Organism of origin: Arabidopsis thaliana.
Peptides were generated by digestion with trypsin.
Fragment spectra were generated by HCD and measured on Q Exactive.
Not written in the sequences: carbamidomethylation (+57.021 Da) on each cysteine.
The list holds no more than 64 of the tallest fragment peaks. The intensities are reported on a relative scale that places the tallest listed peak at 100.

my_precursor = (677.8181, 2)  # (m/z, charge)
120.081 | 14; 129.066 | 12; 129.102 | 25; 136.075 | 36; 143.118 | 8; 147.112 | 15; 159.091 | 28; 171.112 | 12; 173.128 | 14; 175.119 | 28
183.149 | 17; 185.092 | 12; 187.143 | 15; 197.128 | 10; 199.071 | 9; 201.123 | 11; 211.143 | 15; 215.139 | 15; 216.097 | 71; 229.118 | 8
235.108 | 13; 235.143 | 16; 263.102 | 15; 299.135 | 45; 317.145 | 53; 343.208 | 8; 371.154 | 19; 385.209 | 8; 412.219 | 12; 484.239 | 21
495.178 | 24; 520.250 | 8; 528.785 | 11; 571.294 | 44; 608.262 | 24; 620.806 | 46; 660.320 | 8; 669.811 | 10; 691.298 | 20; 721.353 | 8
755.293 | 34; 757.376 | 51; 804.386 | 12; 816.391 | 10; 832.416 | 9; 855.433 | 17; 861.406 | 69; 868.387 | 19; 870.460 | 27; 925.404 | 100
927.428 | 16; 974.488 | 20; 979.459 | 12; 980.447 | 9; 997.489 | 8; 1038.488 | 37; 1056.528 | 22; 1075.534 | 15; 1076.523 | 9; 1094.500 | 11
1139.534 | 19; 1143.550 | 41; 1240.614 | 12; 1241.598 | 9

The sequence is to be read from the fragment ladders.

Converting the precursor at m/z 677.8181 (2+) to neutral mass gives 1353.622 Da.

With water plus a proton (19.018) as the starting point, the y ladder from the C-terminus reads:
y1 175.119: +156.101 = R
y3 495.178: +320.059 = perhaps C(+57.02) + C(+57.02)
y4 608.262: +113.084 = L/I
y5 755.293: +147.031 = M(+15.99)
y6 868.387: +113.094 = L/I
y7 925.404: +57.017 = G
y8 1038.488: +113.084 = L/I
y9 1139.534: +101.046 = T
Last y -> MH+ (whole peptide): 215.09 = a mass that would fit N + T, or Q + S

For the b series, read from the N-terminus and start from a proton (1.007):
b2 216.097: +215.090 = a mass that would fit N + T, or Q + S
b3 317.145: +101.048 = T

Reading, N- to C-terminus: <215.090>TLGLM(+15.99)L<320.059>R (unresolved stretches are given as masses). I and L are not distinguished.

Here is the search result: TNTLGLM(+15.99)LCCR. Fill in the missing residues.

TN accounts for the 215.090 gap (calc. 215.091).
C(+57.02)C(+57.02) accounts for the 320.059 gap (calc. 320.061).
Its calculated mass is 1353.620 Da, and the precursor gives 1353.622.

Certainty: 0.99
Ions assigned: 175.119 y1; 199.071 b2-NH3; 216.097 b2; 299.135 b3-H2O; 317.145 b3; 412.219 b4-H2O; 495.178 y3; 608.262 y4; 691.298 y5-CH4SO; 755.293 y5; 804.386 y6-CH4SO; 861.406 y7-CH4SO; 868.387 y6; 925.404 y7; 974.488 y8-CH4SO; 1038.488 y8; 1075.534 y9-CH4SO; 1139.534 y9